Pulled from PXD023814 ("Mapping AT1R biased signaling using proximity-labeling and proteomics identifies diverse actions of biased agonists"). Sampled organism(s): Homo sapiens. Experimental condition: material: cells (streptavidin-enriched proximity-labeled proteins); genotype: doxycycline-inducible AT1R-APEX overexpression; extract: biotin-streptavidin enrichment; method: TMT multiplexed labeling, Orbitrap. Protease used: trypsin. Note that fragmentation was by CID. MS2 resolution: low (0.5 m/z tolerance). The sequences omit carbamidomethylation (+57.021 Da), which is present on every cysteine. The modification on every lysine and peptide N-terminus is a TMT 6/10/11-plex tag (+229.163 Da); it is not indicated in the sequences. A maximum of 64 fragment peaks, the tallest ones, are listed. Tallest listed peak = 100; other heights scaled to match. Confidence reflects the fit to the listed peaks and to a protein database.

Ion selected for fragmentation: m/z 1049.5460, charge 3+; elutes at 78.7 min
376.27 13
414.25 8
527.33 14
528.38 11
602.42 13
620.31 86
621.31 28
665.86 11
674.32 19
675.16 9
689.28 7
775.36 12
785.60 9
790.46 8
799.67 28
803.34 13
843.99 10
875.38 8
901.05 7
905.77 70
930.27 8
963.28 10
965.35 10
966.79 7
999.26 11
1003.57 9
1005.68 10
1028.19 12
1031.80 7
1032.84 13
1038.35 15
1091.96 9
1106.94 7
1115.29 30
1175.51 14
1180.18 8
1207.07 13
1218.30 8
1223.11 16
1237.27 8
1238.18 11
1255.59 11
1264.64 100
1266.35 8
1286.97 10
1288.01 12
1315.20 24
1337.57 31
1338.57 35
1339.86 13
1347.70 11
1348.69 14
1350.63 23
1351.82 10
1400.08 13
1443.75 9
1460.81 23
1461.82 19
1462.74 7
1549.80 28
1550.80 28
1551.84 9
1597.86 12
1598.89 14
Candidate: ALLFSNNTQELHPDPFQTEDPFK
Confidence: firm
PTMs: only the fixed ones
Matched intensity: 48%
Bonds covered: 12 of 22
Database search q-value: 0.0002
Neutral mass: 3145.616 Da
Residues whose order the peaks leave open: A1-L2, S5-N6, N7-E10, P13-D14, P15-Q17, T18-E19, P21-F22
Assignments: y3 620.31 | b14^2 905.77 | y9 1337.57 | y11+i 1550.80 | y3+i 621.31 | y11 1549.80 | b12^2 799.67 | b11 1460.81 | b11+i 1461.82 | b4 674.32 | b12+i 1598.89 | b3 527.33 | b19^2 1207.07 | y1 376.27 | y3-H2O 602.42 | b12 1597.86 | y11^2 775.36 | b10 1347.70 | y6 or y14^2 965.35 | y12^2 843.99 | b4+i 675.16 | b17^2 1091.96 | b6 875.38 | y19^2 1237.27 | b2 414.25